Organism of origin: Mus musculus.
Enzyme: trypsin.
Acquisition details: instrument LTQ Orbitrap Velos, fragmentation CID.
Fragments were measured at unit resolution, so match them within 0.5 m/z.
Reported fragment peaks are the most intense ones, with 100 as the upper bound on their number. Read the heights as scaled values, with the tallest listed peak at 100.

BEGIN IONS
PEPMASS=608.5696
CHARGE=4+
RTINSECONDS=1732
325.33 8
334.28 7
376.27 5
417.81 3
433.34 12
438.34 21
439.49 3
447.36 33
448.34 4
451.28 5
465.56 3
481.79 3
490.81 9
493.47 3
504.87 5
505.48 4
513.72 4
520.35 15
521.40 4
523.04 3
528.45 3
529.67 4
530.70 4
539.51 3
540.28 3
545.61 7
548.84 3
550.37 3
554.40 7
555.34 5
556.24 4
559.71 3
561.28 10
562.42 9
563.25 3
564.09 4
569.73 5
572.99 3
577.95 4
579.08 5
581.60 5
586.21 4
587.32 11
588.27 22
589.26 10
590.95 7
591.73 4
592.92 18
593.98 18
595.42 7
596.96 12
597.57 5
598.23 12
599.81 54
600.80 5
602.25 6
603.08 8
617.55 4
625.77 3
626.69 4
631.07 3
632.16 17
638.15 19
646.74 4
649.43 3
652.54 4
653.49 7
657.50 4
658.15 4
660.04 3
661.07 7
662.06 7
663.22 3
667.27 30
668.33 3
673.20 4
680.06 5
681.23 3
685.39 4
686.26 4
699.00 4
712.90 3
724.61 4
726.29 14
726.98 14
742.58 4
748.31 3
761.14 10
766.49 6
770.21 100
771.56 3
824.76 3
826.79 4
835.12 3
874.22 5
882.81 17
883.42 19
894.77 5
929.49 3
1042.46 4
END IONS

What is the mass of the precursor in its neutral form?
Evaluating 4 × (m/z − 1.00728) gives 2430.249 Da.

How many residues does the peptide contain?
16 residues.

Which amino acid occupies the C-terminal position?
Lysine [K].

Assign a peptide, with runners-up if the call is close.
{"(+229.16)-MK(+229.16)PDFSSAESPEM(+15.99)SGK(+229.16)": 0.99}

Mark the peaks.
376.27 y1
433.34 y2
520.35 y3
667.27 y4
447.36 y6++
490.81 y7++
726.29 b9++
770.21 b10++
883.42 b12++
761.14 b10-H2O++
521.40 y3 isotope
668.33 y4 isotope

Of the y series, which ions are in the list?
y1, y2, y3, y4, y6 and y7.